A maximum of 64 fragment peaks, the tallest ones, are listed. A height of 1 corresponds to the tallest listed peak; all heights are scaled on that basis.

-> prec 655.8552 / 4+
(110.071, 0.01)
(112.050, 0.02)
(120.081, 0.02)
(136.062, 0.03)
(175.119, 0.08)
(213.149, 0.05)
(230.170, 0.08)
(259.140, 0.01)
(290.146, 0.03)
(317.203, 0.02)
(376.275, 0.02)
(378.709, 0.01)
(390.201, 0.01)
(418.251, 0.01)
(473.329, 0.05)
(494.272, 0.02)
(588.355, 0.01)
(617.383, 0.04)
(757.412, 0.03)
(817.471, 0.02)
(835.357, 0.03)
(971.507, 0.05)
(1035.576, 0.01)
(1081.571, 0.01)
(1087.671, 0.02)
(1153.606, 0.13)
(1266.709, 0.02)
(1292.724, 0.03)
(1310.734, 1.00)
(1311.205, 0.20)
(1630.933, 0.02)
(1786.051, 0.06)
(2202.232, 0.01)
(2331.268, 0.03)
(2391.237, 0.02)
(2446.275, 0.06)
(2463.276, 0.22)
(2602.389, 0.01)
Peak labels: 175.12: y1, 230.17: whole tag, 290.15: y2, 390.20: b1, 835.36: y6, 1087.67: b5, 1786.05: b9, 2202.23: b12, 2331.27: b13, 2446.28: b14
Possible identities: {"(tmt)-C(cam)LLNK(tmt)PEK(tmt)DWTEEDR": "90%"}
Formula: C106[13C]12H189N26[15N]3O35S
Precursor error: -0.7 ppm
Share of listed intensity explained: 16%
Backbone bonds with an ion: 6 of 14
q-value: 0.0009
Taxon: Homo sapiens
Residues the ladder does not order: L2-K5, P6-D9, W10-E12

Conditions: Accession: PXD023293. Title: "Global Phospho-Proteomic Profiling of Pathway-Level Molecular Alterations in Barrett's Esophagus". Sample species: Homo sapiens. Conditions of this sample: material: esophageal biopsy; multiplexed: Barrett's esophagus, paired adjacent normal and non-Barrett's control biopsies. Peptides were generated by digestion with trypsin. Acquisition instrument: Q Exactive HF-X. These are deconvoluted peaks, so an ion of higher charge, the precursor included, can appear at its 1+ m/z.